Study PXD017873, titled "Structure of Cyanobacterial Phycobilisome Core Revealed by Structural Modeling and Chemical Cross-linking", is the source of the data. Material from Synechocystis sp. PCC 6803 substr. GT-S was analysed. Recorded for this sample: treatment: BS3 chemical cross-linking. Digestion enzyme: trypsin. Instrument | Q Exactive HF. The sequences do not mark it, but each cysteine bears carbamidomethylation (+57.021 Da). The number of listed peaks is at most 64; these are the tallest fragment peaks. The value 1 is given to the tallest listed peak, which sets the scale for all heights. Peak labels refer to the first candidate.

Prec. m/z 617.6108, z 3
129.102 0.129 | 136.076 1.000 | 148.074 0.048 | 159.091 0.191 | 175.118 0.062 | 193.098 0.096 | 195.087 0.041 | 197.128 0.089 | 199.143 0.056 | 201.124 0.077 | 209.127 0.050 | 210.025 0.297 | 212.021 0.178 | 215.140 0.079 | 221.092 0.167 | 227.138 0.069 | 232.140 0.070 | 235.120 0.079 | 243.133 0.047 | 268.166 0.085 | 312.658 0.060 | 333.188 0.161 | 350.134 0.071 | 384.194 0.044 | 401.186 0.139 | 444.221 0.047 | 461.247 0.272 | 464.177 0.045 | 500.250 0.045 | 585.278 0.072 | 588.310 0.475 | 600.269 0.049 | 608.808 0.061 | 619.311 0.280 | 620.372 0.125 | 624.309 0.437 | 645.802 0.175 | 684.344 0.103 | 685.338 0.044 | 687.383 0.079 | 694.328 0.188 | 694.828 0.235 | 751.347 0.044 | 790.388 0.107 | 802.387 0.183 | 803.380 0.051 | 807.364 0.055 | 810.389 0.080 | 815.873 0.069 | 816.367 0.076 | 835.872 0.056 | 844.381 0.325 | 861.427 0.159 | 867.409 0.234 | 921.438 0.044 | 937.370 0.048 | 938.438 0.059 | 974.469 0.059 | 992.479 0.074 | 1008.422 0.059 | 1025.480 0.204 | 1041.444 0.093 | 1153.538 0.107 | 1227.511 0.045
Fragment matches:
175.118 y1
232.140 y2
333.188 y3
461.247 y4
624.309 y5
312.658 y5 2+
810.389 y6
867.409 y7
938.438 y8
1025.480 y9
1153.538 y10
645.802 y11 2+
694.328 y12 2+
751.347 y13 2+
815.873 y14 2+
844.381 y15 2+
221.092 b2
350.134 b3
464.177 b4
1041.444 b10
1227.511 b11
444.221 y4-NH3
807.364 y14-NH3 2+
835.872 y15-NH3 2+
193.098 a2
235.120 int PH
136.076 imm. Y
159.091 imm. W
694.828 y12 2+ isotope
Proposed sequence: YGENPHQSAGWYQTGR
Reliability: confident, 99%
Other candidates: none
Calculated monoisotopic mass: 1849.8132 Da
Precursor mass error: -1.4 ppm
Share of listed intensity explained: 57%
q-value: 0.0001
Source protein: Bifunctional purine biosynthesis protein PurH (purH, P74741)
Residues: 214-229
Organism: Synechocystis sp.
Measured neutral mass: 1849.811 Da
Order not shown by the fragments: none